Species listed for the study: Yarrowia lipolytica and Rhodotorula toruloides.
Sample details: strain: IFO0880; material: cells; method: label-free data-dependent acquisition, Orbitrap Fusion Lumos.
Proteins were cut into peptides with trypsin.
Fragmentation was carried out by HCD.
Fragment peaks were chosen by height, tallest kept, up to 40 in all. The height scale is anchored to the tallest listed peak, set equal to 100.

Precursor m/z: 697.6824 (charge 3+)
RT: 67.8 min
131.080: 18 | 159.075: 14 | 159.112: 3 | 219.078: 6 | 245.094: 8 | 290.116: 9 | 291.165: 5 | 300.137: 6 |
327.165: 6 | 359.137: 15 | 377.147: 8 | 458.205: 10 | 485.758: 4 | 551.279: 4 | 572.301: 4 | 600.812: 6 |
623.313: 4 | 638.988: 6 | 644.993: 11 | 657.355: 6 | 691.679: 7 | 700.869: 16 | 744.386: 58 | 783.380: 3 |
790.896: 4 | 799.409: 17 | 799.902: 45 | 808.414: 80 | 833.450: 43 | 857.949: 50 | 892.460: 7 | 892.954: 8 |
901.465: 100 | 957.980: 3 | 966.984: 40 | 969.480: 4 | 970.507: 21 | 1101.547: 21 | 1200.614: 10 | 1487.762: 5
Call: SAMSVQSSLVMHPINAFGSK - 0.99
Chemical formula: C90H147N25O28S2; Cleavages seen: 13 of 19; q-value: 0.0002; Order not shown by the fragments: S1-A2, P13-I14, N15-F17, G18-K20
Fragment assignments: 901.465: y17++, 808.414: y15++, 744.386: y14++, 857.949: y16++, 799.902: y15-NH3++, 833.450: y8, 966.984: y18++, 970.507: y9, 1101.547: y10, 131.080: a2, 799.409: y15-H2O++, 700.869: y13++, 359.137: b4-H2O, 159.075: b2, 644.993: y18+++, 1200.614: y11, 458.205: b5-H2O, 290.116: b3, 377.147: b4, 892.954: y17-NH3++, 691.679: precursor-H2O+++, 892.460: y17-H2O++, 219.078: internal MS, 657.355: y12++, 600.812: y11++, 1487.762: y14, 291.165: y3, 551.279: y10++, 485.758: y9++, 623.313: y6, 783.380: b15-NH3++, 957.980: y18-H2O++